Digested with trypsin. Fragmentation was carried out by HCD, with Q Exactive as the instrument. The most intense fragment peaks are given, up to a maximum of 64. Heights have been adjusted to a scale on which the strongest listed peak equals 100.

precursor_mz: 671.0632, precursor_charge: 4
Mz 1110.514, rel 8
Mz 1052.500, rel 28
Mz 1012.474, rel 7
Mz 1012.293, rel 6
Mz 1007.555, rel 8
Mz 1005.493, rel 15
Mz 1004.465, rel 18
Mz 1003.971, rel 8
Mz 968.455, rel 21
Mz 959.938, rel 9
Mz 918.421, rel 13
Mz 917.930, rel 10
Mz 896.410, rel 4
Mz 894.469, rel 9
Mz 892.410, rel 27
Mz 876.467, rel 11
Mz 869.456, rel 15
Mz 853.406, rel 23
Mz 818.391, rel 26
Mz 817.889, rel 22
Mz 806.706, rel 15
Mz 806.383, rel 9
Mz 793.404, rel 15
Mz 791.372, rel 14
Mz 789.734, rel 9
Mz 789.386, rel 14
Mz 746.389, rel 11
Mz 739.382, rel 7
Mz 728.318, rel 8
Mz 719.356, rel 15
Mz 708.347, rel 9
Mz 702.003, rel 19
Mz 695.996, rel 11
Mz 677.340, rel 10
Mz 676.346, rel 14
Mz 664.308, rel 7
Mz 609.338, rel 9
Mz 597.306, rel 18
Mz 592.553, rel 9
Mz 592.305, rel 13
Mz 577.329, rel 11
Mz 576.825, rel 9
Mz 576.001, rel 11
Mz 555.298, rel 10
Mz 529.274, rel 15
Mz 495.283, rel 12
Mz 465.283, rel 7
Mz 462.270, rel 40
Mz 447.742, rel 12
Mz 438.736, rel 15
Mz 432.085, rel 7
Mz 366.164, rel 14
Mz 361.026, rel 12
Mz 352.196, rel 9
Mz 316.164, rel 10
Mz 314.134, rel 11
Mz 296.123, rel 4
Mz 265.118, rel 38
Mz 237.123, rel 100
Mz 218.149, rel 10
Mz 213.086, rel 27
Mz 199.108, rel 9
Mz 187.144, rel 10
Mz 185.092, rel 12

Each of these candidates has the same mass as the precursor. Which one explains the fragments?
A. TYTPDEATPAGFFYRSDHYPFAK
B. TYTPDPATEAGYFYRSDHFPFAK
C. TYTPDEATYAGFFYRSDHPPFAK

B, sequence TYTPDPATEAGYFYRSDHFPFAK.

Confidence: almost certain, 99%
Marked peaks: 237.123: a(2), 462.270: y(4), 265.118: b(2), 1052.500: y(18)++, 213.086: internal PD, 818.391: y(13)++ isotope, 853.406: y(14)++, 817.889: y(13)++, 968.455: y(16)++, 702.003: y(18)+++, 1004.465: y(17)++ isotope, 366.164: b(3), 789.386: y(12)++, 592.305: y(5)-NH3, 185.092: internal PD-CO, 314.134: internal TPD, 746.389: y(6), 917.930: y(15)++, 316.164: internal PFA, 218.149: y(2), 959.938: y(16)-NH3++, 806.383: y(21)+++, 609.338: y(5), 199.108: internal TP, 728.318: b(7)-H2O, 1003.971: y(17)++, 296.123: internal TPD-H2O